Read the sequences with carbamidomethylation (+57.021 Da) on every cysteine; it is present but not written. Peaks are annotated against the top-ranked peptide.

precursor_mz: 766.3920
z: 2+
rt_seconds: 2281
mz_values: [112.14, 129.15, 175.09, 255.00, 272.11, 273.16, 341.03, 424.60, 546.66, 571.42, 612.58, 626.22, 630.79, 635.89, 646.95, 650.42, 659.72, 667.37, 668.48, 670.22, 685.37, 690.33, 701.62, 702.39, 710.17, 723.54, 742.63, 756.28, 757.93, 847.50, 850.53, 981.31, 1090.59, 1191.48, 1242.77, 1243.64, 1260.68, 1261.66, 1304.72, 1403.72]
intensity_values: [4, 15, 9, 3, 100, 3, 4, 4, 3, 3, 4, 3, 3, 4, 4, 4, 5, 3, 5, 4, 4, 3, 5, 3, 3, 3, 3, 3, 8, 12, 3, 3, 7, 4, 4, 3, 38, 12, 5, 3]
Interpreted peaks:
* 175.09 = y1 +R
* 272.11 = y2 +P
* 847.50 = y7
* 1090.59 = y9 +EN
* 1191.48 = y10 +T
* 1304.72 = y11 +L
* 1403.72 = y12 +V
* 571.42 = b5
* 685.37 = b6 +N
* 1260.68 = b11
* 255.00 = y2-NH3
* 667.37 = b6-H2O
* 668.48 = b6-NH3
* 1242.77 = b11-H2O
* 1261.66 = b11 isotope
Candidate peptides: {"KVLTENPSEFDPR": "very high"}
Chemical formula: C67H106N18O23 | Mass error: +1.1 ppm | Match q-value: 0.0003 | Protein match: Fructose-1,6-bisphosphate aldolase (fba, A0A1S1NYK5) | Protein positions: 290-302 | Species: Methylorubrum extorquens | Precursor neutral mass: 1530.769 Da

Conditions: The analysed material came from Methylorubrum extorquens PA1. The sample: strain: PA1; material: bacterial cells. Proteins were digested with trypsin. The instrument in this experiment was Orbitrap Fusion; ions were fragmented by HCD. MS2 resolution: low (0.5 m/z tolerance).